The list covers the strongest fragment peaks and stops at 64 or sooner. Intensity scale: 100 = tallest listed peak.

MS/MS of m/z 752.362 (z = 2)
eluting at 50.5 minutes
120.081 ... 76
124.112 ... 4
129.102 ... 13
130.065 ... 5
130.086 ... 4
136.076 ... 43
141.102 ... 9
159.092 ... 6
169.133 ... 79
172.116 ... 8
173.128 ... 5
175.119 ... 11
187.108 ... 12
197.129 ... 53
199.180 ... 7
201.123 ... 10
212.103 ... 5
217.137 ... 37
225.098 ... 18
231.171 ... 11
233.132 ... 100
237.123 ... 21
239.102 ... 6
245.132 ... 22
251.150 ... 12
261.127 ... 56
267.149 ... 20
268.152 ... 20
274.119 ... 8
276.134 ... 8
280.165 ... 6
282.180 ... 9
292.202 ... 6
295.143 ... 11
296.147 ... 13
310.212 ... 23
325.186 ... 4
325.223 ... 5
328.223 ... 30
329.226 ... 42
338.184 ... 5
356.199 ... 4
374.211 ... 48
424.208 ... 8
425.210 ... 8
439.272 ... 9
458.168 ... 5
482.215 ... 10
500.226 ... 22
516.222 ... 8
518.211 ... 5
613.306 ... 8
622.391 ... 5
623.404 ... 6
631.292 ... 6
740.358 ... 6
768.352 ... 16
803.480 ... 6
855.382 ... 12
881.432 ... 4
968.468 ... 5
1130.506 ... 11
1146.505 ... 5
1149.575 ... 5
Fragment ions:
mz,ion
276.134,y2 +WA
500.226,y4 +HS
613.306,y5 +L
1130.506,y10
261.127,b2 +M[Oxidation]L
374.211,b3 +I
482.215,y4-H2O
197.129,b2-CH4SO
310.212,b3-CH4SO
356.199,b3-H2O
233.132,a2
338.184,int. LHS
159.092,Imm-W
Potential peptides:
1) M[Oxidation]LISSEDVLHSWA (70%)
2) none of these (30%)
Observed mass: 1502.709 Da

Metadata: Sampled organism(s): Mus musculus. The study examines how loss of complex I subunit NDUFS4, in a mouse model of Leigh syndrome, affects complex I structure, assembly and function. This dataset gives label-free relative quantification of proteins in kidney mitochondrial membranes from wild-type and ndufs4 knockout littermates, with repeated injections of one sample per genotype. The sample: material: kidney mitochondrial membranes; genotype: wild type; health: healthy; time: age 4-5 weeks. Proteins were proteolysed with trypsin. Fragmentation: HCD; instrument: Q Exactive HF.